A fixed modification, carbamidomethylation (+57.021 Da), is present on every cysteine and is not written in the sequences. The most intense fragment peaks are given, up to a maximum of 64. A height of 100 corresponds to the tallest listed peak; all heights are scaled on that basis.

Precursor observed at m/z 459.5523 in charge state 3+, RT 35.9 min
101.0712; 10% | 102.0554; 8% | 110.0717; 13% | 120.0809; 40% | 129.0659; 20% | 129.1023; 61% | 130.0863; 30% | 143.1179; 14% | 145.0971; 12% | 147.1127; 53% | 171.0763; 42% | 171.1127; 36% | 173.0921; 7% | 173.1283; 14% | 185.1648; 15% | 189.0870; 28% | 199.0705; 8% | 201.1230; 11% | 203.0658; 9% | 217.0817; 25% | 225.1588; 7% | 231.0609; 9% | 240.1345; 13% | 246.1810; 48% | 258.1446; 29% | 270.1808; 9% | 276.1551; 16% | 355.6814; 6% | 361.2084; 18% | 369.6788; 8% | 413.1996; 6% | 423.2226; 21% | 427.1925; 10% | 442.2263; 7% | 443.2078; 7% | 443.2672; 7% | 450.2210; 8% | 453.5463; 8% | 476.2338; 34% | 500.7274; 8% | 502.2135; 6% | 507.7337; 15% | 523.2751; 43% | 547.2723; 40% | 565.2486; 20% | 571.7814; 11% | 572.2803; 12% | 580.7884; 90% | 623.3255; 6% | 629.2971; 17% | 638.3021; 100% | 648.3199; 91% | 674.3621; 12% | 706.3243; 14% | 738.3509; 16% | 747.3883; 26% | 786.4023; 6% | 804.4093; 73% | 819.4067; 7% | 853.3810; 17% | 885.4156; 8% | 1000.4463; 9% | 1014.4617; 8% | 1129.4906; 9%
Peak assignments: 102.06 = imm(E), 110.07 = imm(H), 120.08 = imm(F), 129.10 = y1-18, 130.09 = y1-17, 147.11 = y1, 189.09 = a2, 199.07 = b2-18, 217.08 = b2, 258.14 = y2-18, 276.16 = y2, 423.22 = y3, 453.55 = prec-18^3+, 523.28 = y8^2+, 571.78 = y9-18^2+, 572.28 = y9-17^2+, 580.79 = y9^2+, 629.30 = y10-18^2+, 638.30 = y10^2+
Candidate peptides: {"TDDSLREHFEK": "99%"}
PTMs: none
Calculated mass: 1375.6368 Da
Precursor error: -1.3 ppm
Share of listed intensity explained: 44%
Bonds covered: 6 of 10
Protein's organism: Homo sapiens
Neutral mass: 1375.635 Da
Cleavage: one end was not made by the enzyme
Order not shown by the fragments: S4-H8

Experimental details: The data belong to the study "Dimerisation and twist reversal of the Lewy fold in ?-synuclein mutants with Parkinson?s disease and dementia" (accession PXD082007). The sample was obtained from Homo sapiens. Sample conditions: material: brain; extract: sarkosyl-insoluble fraction; method: label-free LC-MS/MS, Q Exactive Plus. The protease used was trypsin. Fragmented by HCD.